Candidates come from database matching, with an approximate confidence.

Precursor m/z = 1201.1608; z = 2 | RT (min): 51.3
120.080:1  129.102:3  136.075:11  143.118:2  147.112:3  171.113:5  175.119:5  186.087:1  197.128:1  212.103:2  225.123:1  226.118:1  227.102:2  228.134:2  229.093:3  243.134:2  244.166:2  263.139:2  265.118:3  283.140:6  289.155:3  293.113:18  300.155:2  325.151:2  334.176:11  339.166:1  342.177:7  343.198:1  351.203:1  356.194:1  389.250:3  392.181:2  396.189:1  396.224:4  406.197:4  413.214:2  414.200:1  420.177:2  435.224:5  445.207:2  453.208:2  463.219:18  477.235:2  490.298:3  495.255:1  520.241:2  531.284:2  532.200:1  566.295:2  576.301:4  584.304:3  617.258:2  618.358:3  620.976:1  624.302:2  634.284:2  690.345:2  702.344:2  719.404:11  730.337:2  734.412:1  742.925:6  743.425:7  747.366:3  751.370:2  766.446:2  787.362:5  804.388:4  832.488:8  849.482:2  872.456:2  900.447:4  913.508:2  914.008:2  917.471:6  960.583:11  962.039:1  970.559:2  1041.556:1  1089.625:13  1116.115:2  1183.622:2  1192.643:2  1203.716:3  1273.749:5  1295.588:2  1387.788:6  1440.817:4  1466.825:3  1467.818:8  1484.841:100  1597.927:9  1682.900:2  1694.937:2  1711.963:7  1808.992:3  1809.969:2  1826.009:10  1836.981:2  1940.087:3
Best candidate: AVYEINNLPNAIEKLTQTTLR
Confidence in the match: near certain, 99%
Elemental formula: C106H177N29O34
Backbone bonds with an ion: 17 of 20
Neutral mass: 2400.307 Da
Residues whose order the peaks leave open: A1-V2, A11-I12, T19-L20
Explained peaks:
y13 1484.841
b4 463.219
int(YE) 293.113
y9 1089.625
y6 719.404
imm. Y 136.075
b3 334.176
y8 960.583
y16 1826.009
y14 1597.927
y13-17 1467.818
y7 832.488
y13^2 isotope 743.425
int(INN) 342.177
y15 1711.963
y12 1387.788
b8 917.471
y13^2 742.925
int(PNA) 283.140
b7-17 787.362
b2 171.113
a4 435.224
y1 175.119
y11 1273.749
b5 576.301
int(YEI) 406.197
int(LPNA) 396.224
b8-17 900.447
b7 804.388
int(NN) 229.093
int(YE-28) 265.118
y5 618.358
y3 389.250
y13-18 1466.825
y4 490.298
y16-17 1808.992
y16^2 isotope 914.008
int(IN) 228.134
parent-17^2 1192.643
int(VYE) 392.181
a2 143.118
b6 690.345
y15-17 1694.937
int(YEIN) 520.241
int(EI) 243.134
int(VY) 263.139
y16^2 913.508
b4-18 445.207
b15 1682.900
int(PN) 212.103
int(EI-18) 225.123
int(LTQ) 343.198
y13-17^2 734.412
int(NA) 186.087

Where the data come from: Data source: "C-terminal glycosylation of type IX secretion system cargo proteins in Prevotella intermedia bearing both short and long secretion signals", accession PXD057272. Biological source: Prevotella intermedia ATCC 25611 = DSM 20706. Enzyme used for proteolysis: trypsin. The data come from Orbitrap Fusion Lumos.